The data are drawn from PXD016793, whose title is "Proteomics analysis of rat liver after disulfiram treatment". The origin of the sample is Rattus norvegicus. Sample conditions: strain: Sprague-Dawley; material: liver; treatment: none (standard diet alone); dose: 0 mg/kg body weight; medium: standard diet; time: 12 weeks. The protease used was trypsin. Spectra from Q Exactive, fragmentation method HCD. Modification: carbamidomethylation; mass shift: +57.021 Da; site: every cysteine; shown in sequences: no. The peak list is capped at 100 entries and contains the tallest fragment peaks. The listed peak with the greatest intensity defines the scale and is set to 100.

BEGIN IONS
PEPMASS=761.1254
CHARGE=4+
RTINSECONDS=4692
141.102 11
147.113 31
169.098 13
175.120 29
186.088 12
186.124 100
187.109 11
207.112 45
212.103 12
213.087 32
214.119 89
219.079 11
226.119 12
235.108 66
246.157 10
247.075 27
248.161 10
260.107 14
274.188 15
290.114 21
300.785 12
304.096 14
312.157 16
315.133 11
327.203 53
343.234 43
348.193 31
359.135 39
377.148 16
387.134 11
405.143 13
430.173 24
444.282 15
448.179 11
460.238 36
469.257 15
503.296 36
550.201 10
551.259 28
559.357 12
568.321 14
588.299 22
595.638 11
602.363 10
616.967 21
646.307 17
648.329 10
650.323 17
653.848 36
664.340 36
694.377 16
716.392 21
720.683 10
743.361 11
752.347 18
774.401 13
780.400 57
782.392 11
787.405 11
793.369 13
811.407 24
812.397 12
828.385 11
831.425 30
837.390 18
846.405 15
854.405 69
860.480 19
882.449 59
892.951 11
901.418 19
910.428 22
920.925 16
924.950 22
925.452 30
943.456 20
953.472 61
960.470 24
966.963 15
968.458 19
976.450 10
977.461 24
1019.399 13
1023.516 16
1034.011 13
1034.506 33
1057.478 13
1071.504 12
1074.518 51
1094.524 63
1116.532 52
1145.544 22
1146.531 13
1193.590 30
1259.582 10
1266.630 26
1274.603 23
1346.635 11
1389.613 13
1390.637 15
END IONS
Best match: GGAEVHIFAPDVPQM[Oxidation]HVIDHTKGEPSEK
Conf.: highly likely, 90%
Other possibilities: none
Theoretical neutral mass: 3040.4713 Da; Precursor mass error: +0.4 ppm; Intensity explained: 23%; Bond coverage: 13 of 27; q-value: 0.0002; Residues whose order the peaks leave open: G1-A3, V5-H6, P10-D11, P13-Q14, M15-T21, G23-E24, P25-E27
Peak labels:
147.113,y1
186.088,b3
315.133,b4
460.238,y4
551.259,b6
588.299,b12-18^2
616.967,y16^3
646.307,y6
664.340,b7
720.683,y19^3
774.401,y7
780.400,y14-64^2
811.407,b8
812.397,y14^2
882.449,b9
892.951,y16-64^2
924.950,y16^2
925.452,y16^2 13C
1071.504,y19-18^2
1094.524,b11
1193.590,b12
Probable co-eluting peptide: MDGTYVCSYTPVK [z=2] - b2 247.075, b3 304.096, y3 343.234, b4 405.143, y4 444.282, y6 694.377, y7 854.405, y8 953.472, y9 1116.532, y11 1274.603